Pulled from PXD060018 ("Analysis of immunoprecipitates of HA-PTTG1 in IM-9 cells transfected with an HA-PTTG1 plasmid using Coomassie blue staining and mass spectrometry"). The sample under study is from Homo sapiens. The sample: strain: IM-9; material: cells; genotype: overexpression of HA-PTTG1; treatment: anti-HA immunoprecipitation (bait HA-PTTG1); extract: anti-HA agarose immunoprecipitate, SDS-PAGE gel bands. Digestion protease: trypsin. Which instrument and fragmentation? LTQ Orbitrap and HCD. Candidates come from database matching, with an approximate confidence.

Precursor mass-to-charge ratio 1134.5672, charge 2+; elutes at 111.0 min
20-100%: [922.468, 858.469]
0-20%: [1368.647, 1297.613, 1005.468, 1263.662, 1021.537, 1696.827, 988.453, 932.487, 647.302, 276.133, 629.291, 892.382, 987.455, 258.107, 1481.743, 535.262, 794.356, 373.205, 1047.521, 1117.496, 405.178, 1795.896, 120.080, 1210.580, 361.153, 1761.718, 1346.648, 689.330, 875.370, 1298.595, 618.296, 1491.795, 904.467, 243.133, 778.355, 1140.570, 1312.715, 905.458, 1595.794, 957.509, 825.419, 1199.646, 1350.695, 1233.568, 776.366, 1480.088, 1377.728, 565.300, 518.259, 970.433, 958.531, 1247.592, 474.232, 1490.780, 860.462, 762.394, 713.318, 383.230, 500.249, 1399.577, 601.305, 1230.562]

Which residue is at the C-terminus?
Residue: lysine (K).

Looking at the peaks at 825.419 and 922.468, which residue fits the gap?
The spacing comes out at 97.049. That corresponds to proline (P), residue mass 97.053.

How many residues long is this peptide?
Number of residues: 19.

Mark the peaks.
- y5, 565.300
- y7 +PY, 825.419
- y8 +P, 922.468
- y9 +V, 1021.537
- y11 +EL, 1263.662
- y13 +NI, 1490.780
- b2 +EL, 243.133
- b4 +FQ, 518.259
- b5 +E, 647.302
- b7 +MN, 892.382
- b8 +I, 1005.468
- b10 +EL, 1247.592
- y8-CH4SO, 858.469
- b4-H2O, 500.249
- b5-H2O, 629.291
- b8-H2O, 987.455
- b10-NH3, 1230.562
- internal QE, 258.107
- internal FQ, 276.133
- internal FQE, 405.178
- internal PPYM[Oxidation]I, 618.296
- internal PPYM[Oxidation]IA, 689.330
- Imm-F, 120.080
- y13 isotope, 1491.795

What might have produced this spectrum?
ELFQEMNIELVPPYM[Oxidation]IASK - high, 99%